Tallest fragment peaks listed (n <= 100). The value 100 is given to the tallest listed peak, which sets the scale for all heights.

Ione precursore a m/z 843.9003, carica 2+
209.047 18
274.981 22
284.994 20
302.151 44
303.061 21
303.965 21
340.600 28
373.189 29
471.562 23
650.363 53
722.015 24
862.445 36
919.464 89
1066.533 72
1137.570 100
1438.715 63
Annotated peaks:
1137.570,y10
919.464,y8
1066.533,y9
1438.715,y13
650.363,y5
302.151,PGF internal
862.445,y7
373.189,PGFA internal
Top hit: M[Oxidation]TPGFAFGPDSIFQR
Confidence: strong, 90%
Precursor mass error: -0.7 ppm | Share of listed intensity explained: 73% | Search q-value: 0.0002 | Protein's organism: Chlorobaculum tepidum | Measured neutral mass: 1685.786 Da

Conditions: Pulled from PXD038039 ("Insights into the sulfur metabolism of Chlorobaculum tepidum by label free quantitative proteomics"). The sample was taken from Chlorobaculum tepidum TLS. Experimental condition: material: extracellular sulfur globules; time: 20 hours post incubation. The digest was prepared with trypsin. Peptides were fragmented with HCD.